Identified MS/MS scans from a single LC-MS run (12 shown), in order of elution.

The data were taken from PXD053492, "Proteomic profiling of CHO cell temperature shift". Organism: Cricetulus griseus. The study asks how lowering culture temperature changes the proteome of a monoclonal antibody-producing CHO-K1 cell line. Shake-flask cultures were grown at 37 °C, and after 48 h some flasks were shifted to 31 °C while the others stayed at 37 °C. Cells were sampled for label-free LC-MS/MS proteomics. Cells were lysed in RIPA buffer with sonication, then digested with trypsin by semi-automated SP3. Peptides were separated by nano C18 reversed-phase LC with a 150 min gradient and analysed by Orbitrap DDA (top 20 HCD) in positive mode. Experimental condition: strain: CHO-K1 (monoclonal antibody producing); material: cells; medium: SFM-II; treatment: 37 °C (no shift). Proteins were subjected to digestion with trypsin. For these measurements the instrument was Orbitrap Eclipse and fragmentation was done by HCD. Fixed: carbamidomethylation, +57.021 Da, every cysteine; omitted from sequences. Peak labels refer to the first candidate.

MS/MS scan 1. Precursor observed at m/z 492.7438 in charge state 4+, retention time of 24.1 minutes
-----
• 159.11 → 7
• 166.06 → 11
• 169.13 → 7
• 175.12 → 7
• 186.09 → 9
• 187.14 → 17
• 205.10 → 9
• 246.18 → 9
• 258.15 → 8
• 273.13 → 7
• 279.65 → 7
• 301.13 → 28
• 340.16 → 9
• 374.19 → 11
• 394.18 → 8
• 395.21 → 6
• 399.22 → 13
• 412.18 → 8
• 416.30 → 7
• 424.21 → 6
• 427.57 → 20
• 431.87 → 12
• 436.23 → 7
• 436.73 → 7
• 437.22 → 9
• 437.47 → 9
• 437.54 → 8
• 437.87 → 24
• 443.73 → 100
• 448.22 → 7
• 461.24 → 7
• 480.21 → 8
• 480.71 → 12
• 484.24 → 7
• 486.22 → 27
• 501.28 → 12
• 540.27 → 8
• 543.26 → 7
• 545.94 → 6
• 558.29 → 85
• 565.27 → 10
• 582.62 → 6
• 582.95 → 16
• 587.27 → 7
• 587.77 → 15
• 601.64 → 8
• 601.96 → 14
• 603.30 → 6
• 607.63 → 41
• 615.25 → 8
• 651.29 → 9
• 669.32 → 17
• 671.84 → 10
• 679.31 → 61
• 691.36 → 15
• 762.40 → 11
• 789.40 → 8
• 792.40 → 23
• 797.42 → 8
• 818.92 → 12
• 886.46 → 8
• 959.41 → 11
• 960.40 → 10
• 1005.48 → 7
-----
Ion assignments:
* 691.36 = y6
* 762.40 = y7 +A
* 1005.48 = y9 +DQ
* 603.30 = y11^2 +TV
* 671.84 = y12^2 +H
* 448.22 = y12^3
* 545.94 = y15^3 +GVH
* 607.63 = y17^3 +GQ
* 205.10 = b2 +FG
* 258.15 = y2-H2O
* 436.73 = y8-H2O^2
* 437.22 = y8-NH3^2
Top hit: FGQGVHHTVDQAGKETEK
Conf.: 90%
Looks chimeric with: IHNAENIQPGEQK/3 at m/z 493.25, with b4 436.23, y5 558.29, b5 565.27, b6 679.31, b7 792.40

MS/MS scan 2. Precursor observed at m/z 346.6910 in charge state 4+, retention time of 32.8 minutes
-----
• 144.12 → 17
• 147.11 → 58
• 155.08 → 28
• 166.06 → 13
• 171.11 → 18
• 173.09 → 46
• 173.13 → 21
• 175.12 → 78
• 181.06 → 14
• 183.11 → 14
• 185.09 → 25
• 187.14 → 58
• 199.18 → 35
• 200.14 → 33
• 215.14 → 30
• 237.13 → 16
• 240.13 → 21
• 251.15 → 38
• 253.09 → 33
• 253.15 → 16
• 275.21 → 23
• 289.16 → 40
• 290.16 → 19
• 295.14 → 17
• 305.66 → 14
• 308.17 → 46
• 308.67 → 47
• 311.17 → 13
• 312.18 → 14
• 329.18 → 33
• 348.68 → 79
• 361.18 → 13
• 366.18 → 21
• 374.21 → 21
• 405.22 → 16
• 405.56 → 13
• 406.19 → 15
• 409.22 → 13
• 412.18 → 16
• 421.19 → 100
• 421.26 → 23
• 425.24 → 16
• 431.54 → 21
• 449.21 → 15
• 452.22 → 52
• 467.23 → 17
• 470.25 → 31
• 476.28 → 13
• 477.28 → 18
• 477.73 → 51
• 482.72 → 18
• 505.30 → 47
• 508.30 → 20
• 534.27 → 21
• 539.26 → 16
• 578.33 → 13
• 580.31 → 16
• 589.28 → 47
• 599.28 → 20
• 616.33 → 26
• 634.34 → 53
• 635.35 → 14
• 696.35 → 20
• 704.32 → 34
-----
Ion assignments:
* 147.11 = y1 +K
* 275.21 = y2 +K
* 505.30 = y4 +TE
* 253.15 = y4^2
* 634.34 = y5 +E
* 374.21 = y6^2 +L
* 405.22 = y10^3
* 171.11 = b2 +GI
* 308.17 = b3 +H
* 616.33 = y5-H2O
* 308.67 = y5-H2O^2
* 290.16 = b3-H2O
* 366.18 = internal-HVE
* 467.23 = internal-HVET
Top hit: GIHVETLETEKK
Conf.: 99%

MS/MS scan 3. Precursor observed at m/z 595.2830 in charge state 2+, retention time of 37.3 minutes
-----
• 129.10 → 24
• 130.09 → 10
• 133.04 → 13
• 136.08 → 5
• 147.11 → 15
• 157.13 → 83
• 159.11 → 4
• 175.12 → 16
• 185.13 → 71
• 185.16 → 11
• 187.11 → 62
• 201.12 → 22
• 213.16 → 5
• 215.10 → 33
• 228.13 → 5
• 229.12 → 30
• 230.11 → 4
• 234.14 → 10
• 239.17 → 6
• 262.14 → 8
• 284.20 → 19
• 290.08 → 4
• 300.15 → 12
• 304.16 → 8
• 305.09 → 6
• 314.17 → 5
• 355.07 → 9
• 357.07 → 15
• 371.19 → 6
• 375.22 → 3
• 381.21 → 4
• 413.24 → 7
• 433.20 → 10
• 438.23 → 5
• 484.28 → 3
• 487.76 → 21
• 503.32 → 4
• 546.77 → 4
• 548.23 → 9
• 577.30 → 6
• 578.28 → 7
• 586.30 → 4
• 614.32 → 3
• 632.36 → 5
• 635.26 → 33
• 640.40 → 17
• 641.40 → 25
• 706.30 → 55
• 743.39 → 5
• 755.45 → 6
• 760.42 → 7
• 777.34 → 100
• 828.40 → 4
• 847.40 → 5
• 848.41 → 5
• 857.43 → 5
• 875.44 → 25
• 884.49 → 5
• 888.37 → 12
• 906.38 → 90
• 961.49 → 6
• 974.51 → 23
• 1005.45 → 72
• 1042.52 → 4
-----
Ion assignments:
* 175.12 = y1 +R
* 304.16 = y2 +E
* 433.20 = y3 +E
* 548.23 = y4 +D
* 635.26 = y5 +S
* 706.30 = y6 +A
* 777.34 = y7 +A
* 906.38 = y8 +E
* 1005.45 = y9 +V
* 185.13 = b2 +AI
* 284.20 = b3 +V
* 413.24 = b4 +E
* 484.28 = b5 +A
* 888.37 = y8-H2O
* 157.13 = a2
* 201.12 = internal-VE-CO
* 213.16 = internal-IV
* 229.12 = internal-VE
* 230.11 = internal-AAS
* 300.15 = internal-VEA
* 371.19 = internal-VEAA
Top hit: AIVEAASDEER
Conf.: 90%

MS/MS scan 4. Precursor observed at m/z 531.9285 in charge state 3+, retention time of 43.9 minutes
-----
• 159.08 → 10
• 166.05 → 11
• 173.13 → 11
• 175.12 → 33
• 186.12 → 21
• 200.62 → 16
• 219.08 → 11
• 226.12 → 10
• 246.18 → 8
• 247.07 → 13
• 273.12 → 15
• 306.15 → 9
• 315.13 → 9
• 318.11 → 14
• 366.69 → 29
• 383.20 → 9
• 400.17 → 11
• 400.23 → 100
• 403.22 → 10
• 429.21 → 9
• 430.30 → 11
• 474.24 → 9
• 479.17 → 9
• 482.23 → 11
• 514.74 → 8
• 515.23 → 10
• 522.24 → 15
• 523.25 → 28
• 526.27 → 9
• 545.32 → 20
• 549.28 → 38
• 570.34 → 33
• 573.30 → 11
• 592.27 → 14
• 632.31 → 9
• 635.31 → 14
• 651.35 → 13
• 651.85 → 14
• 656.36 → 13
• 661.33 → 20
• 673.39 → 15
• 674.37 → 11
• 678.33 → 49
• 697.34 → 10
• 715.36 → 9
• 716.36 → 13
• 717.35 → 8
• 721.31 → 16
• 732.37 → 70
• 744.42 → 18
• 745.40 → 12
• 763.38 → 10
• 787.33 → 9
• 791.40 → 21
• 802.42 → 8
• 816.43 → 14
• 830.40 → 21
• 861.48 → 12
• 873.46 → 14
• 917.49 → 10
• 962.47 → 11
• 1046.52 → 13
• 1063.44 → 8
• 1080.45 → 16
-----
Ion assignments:
* 246.18 = y2 +VK
* 430.30 = y4 +AI
* 545.32 = y5 +D
* 673.39 = y6 +Q
* 744.42 = y7 +A
* 873.46 = y8 +E
* 429.21 = b4
* 592.27 = b5 +Y
* 721.31 = b6 +E
* 656.36 = y6-NH3
* 226.12 = b2-NH3
Top hit: NKGEYEEAQDAIVK
Conf.: 90%
Looks chimeric with: KYGVVEGKPLSEMR/3 at m/z 531.62, with y1 175.12, y5 635.31, y6 732.37, b8 861.48, y8 917.49, y9 1046.52

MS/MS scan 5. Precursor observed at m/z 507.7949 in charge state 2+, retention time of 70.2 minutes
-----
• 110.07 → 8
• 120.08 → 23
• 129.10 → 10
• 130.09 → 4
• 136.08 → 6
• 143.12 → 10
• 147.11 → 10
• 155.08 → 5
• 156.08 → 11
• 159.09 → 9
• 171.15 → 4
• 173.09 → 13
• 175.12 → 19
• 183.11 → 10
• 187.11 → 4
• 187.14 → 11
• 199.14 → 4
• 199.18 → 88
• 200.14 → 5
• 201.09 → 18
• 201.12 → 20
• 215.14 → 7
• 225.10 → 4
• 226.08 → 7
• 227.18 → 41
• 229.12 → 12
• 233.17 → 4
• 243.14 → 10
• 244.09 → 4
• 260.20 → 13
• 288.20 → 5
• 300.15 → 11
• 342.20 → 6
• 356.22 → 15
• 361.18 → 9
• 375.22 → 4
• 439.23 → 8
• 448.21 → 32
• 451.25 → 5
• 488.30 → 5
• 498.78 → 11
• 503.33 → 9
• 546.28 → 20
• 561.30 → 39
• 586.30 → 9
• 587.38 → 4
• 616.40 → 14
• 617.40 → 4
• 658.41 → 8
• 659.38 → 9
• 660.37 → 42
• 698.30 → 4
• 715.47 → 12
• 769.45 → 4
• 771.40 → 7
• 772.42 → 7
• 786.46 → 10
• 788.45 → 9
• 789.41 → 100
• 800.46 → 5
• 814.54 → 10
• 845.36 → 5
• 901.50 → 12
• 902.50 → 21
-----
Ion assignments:
* 147.11 = y1 +K
* 260.20 = y2 +L
* 375.22 = y3 +D
* 488.30 = y4 +L
* 587.38 = y5 +V
* 658.41 = y6 +A
* 786.46 = y7 +Q
* 901.50 = y8 +D
* 451.25 = y8^2
* 229.12 = b2 +LD
* 129.10 = y1-H2O
* 130.09 = y1-NH3
* 769.45 = y7-NH3
* 201.12 = a2
Top hit: LDQAVLDLK
Conf.: 90%

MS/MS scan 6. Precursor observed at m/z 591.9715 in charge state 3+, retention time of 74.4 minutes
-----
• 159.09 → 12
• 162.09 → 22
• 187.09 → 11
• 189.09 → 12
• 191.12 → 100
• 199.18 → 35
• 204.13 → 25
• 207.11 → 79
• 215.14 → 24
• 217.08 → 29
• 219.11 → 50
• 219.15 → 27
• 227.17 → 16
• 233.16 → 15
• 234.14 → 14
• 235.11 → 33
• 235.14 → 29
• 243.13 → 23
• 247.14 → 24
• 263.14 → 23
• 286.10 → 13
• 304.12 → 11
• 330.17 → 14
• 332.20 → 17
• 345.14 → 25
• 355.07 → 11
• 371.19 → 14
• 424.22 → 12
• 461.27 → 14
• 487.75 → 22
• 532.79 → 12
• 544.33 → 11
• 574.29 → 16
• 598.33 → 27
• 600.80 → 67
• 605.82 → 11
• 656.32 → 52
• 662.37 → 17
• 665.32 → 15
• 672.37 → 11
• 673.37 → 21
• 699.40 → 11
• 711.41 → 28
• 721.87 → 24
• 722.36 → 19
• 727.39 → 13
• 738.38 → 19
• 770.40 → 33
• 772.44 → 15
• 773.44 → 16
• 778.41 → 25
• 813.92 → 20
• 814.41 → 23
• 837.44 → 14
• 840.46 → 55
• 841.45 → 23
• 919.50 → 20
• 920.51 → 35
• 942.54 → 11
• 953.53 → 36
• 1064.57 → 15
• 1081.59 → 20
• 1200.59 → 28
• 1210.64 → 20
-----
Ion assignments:
* 461.27 = y4
* 598.33 = y5 +H
* 711.41 = y6 +L
* 840.46 = y7 +E
* 953.53 = y8 +I
* 1081.59 = y9 +Q
* 1210.64 = y10 +E
* 605.82 = y10^2
* 662.37 = y11^2 +L
* 770.40 = y13^2 +SE
* 813.92 = y14^2 +S
* 235.11 = b2 +FS
* 814.41 = b14^2
* 1064.57 = y9-NH3
* 532.79 = y9-NH3^2
* 207.11 = a2
* 330.17 = internal-SEL
* 371.19 = internal-LEQ
Top hit: FSSELEQIELHNSIK
Conf.: 99%

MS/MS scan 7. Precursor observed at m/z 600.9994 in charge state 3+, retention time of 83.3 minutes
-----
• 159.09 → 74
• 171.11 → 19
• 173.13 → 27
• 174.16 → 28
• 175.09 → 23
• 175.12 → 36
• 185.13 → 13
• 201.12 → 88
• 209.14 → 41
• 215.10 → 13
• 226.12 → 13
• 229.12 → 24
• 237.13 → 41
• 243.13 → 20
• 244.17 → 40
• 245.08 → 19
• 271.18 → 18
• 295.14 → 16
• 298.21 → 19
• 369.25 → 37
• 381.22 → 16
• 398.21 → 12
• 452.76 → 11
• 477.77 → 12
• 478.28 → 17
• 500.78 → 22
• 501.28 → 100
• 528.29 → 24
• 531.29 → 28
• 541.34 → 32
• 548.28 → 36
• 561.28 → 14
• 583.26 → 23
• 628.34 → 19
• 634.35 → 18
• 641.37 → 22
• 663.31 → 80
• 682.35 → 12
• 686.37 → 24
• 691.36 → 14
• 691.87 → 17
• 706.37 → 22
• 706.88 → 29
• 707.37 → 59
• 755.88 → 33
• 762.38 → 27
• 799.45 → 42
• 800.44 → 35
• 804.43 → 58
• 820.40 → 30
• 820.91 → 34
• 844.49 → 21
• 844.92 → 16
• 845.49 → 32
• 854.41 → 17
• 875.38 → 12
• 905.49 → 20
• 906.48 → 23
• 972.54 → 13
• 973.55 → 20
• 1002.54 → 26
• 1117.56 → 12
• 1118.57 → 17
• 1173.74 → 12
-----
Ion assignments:
* 244.17 = y2 +PK
* 381.22 = y3 +H
* 528.29 = y4 +F
* 641.37 = y5 +I
* 804.43 = y6 +Y
* 905.49 = y7 +T
* 1002.54 = y8 +P
* 1117.56 = y9 +D
* 799.45 = b7
* 628.34 = b11-H2O^2
* 1118.57 = y9 13C
Top hit: IKLETVDPTYIFHPK
Conf.: 99%

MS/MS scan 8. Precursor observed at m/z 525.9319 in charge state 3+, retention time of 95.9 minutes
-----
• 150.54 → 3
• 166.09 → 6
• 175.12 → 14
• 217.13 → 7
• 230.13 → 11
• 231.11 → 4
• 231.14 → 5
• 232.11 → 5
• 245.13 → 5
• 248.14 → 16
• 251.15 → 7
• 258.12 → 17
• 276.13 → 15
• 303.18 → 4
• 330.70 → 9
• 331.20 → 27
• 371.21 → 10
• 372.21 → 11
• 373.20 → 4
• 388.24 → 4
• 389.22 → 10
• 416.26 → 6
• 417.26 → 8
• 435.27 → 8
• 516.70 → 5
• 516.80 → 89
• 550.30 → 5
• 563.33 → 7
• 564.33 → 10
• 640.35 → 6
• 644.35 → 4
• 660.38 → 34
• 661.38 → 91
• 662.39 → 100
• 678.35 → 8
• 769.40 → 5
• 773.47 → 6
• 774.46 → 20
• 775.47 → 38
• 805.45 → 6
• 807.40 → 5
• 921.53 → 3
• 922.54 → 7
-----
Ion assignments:
* 175.12 = y1 +R
* 435.27 = y3 +LF
* 550.30 = y4 +D
* 678.35 = y5 +Q
* 807.40 = y6 +E
* 251.15 = b2 +HL
* 640.35 = b5 +FEL
* 769.40 = b6 +E
* 417.26 = y3-H2O
Top hit: HLFELEEQDLFR
Conf.: 90%
Looks chimeric with: QFLPFLQR/2 at m/z 524.80, with b2 276.13, y2 303.18, b3 389.22, y3 416.26, y4 563.33, y5 660.38

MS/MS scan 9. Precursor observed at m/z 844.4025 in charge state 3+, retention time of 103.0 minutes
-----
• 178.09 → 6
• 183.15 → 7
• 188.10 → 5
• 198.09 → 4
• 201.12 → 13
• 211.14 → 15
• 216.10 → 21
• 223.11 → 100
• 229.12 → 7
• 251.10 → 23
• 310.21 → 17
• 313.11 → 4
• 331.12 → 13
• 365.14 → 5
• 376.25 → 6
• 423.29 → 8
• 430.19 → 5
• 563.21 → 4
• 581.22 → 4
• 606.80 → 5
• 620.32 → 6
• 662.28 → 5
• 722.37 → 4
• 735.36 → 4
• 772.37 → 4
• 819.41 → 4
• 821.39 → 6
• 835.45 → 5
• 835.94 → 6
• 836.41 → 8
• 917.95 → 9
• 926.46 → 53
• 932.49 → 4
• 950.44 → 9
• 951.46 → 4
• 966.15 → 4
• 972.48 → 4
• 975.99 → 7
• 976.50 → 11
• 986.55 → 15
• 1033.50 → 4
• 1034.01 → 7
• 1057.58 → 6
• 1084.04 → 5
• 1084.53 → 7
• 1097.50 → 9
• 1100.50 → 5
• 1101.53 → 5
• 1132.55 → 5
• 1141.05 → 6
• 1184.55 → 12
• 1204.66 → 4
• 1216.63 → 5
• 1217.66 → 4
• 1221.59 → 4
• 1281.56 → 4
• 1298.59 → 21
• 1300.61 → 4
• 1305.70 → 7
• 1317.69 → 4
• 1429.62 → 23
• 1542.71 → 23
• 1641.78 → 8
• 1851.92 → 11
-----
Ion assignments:
* 376.25 = y3 +TKK
* 620.32 = y5 +ED
* 735.36 = y6 +D
* 836.41 = y7 +T
* 950.44 = y8 +N
* 1097.50 = y9 +F
* 1184.55 = y10 +S
* 1298.59 = y11 +N
* 1429.62 = y12 +M
* 1542.71 = y13 +L
* 1641.78 = y14 +V
* 821.39 = y14^2
* 1851.92 = y16 +PL
* 926.46 = y16^2
* 975.99 = y17^2 +V
* 1033.50 = y18^2 +D
* 1084.04 = y19^2 +T
* 1141.05 = y20^2 +N
* 251.10 = b2 +SY
* 365.14 = b3 +N
* 581.22 = b5 +TD
* 1281.56 = y11-NH3
* 917.95 = y16-NH3^2
* 1132.55 = y20-NH3^2
* 563.21 = b5-H2O
* 662.28 = b6-H2O
* 972.48 = b9-NH3
* 223.11 = a2
* 183.15 = internal-PL-CO
* 188.10 = internal-NT-CO
* 198.09 = internal-NT-H2O
* 211.14 = internal-PL
* 216.10 = internal-NT
* 310.21 = internal-VPL
* 313.11 = internal-NTD-H2O
* 331.12 = internal-NTD
* 423.29 = internal-PLVL
* 430.19 = internal-NTDV
* 976.50 = y17^2 13C
* 1034.01 = y18^2 13C
* 1084.53 = y19^2 13C
Top hit: SYNTDVPLVLMNSFNTDEDTKK
Conf.: 99%

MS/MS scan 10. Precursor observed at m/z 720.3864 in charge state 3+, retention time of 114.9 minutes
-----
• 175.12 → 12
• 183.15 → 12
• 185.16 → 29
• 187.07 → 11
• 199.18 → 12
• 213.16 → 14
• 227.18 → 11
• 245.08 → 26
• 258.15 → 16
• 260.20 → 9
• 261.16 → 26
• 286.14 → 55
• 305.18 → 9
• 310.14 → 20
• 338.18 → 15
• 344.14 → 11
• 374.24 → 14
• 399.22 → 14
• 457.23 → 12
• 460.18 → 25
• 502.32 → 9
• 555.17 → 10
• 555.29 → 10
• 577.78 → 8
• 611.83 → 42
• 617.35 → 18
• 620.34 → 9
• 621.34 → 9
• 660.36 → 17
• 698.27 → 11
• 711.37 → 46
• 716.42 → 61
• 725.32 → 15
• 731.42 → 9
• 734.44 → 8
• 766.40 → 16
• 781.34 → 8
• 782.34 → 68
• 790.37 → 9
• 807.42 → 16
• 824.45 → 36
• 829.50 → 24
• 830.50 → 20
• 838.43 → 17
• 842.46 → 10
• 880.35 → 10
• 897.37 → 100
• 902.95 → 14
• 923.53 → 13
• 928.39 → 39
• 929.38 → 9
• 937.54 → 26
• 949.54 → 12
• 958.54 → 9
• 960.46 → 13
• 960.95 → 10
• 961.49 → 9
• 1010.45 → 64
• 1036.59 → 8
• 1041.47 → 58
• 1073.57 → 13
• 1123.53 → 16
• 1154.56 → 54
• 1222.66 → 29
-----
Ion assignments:
* 175.12 = y1 +R
* 338.18 = y2 +Y
* 725.32 = y6
* 782.34 = y7 +G
* 897.37 = y8 +D
* 1010.45 = y9 +I
* 1123.53 = y10 +I
* 213.16 = b2 +LV
* 923.53 = b9
* 1036.59 = b10 +I
* 880.35 = y8-NH3
* 734.44 = b7-NH3
* 185.16 = a2
* 286.14 = internal-GDI
* 399.22 = internal-GDII
Top hit: LVPLLNTGDIIIDGGNSEYR
Conf.: 90%
Looks chimeric with: KAGLDITHICLPPDSGEDEIVDEILK/4 at m/z 720.12, with y2 260.20, y4 502.32, y5 617.35, y6 716.42, y7 829.50, b9 949.54, y8 958.54, y9 1073.57, b11 1222.66

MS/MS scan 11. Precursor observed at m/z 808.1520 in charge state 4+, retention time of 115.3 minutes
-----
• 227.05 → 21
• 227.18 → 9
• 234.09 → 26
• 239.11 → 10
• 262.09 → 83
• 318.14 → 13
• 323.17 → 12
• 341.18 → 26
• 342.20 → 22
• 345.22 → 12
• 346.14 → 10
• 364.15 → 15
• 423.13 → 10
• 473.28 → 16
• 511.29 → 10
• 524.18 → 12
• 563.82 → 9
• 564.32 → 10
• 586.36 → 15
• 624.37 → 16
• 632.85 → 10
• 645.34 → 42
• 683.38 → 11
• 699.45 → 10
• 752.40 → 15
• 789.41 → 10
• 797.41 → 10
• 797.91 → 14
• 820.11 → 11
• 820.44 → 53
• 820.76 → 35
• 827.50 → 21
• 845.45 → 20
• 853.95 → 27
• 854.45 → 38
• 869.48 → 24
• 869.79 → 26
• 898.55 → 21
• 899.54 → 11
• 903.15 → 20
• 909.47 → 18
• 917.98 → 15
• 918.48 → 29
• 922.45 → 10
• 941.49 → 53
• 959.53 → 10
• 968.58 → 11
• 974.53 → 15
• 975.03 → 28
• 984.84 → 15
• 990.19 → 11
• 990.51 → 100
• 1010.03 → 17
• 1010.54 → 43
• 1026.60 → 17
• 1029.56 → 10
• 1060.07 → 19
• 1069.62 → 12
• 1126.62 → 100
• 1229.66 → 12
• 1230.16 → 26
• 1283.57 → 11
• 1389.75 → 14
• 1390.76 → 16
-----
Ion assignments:
* 645.34 = y5
* 323.17 = y5^2
* 845.45 = y7 +SI
* 1126.62 = y10 +PAL
* 563.82 = y10^2
* 797.41 = y14^2
* 853.95 = y15^2 +L
* 917.98 = y16^2 +Q
* 974.53 = y17^2 +I
* 1229.66 = y22^2
* 820.11 = y22^3
* 262.09 = b2 +TC
* 524.18 = b4 +FD
* 909.47 = y16-NH3^2
* 234.09 = a2
* 341.18 = internal-PDK
* 346.14 = internal-FDT-H2O
* 364.15 = internal-FDT
* 423.13 = internal-CFD
* 511.29 = internal-PDKVA
* 564.32 = y10^2 13C
* 797.91 = y14^2 13C
* 854.45 = y15^2 13C
* 918.48 = y16^2 13C
* 975.03 = y17^2 13C
* 1230.16 = y22^2 13C
Top hit: TCFDTFPDKVAIQLNDTHPALSIPELMR
Conf.: 90%

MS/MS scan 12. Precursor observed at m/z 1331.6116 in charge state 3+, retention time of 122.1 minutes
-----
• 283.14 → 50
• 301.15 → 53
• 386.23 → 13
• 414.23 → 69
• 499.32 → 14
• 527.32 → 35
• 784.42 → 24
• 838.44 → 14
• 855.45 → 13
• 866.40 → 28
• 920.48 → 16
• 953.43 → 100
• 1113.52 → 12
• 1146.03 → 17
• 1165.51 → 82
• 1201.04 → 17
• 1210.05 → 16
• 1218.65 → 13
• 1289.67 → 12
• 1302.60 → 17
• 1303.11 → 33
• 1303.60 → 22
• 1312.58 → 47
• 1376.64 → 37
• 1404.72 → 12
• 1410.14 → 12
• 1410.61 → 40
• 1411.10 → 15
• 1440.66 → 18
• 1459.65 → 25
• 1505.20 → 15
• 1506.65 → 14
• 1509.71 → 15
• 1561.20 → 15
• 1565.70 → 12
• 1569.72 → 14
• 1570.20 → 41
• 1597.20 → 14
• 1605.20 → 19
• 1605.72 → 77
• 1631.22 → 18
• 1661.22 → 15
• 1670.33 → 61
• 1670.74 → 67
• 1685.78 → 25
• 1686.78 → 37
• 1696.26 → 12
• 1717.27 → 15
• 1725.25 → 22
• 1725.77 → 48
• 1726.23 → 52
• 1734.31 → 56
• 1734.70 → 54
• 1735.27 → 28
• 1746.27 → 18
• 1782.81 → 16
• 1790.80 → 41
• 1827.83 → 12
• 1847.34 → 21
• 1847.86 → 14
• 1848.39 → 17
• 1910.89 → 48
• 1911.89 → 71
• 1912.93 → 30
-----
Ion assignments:
* 866.40 = y8
* 953.43 = y9 +S
* 1165.51 = y11 +PD
* 1312.58 = y12 +F
* 1685.78 = y15 +PYI
* 1910.89 = y17 +PQ
* 1302.60 = y22^2
* 1440.66 = y24^2 +EF
* 1605.20 = y27^2 +AEE
* 301.15 = b3 +ATQ
* 414.23 = b4 +L
* 527.32 = b5 +L
* 784.42 = b7 +QE
* 855.45 = b8 +A
* 1201.04 = y21-NH3^2
* 1561.20 = y26-NH3^2
* 1661.22 = y28-NH3^2
* 1725.25 = y29-NH3^2
* 283.14 = b3-H2O
* 838.44 = b8-NH3
* 1686.78 = b14-NH3
* 1146.03 = b19-NH3^2
* 499.32 = a5
* 1303.11 = y22^2 13C
* 1911.89 = y17 13C
Top hit: ATQLLQEAEEEFWQNQHPQPYIFPDSPGGTSYER
Conf.: 90%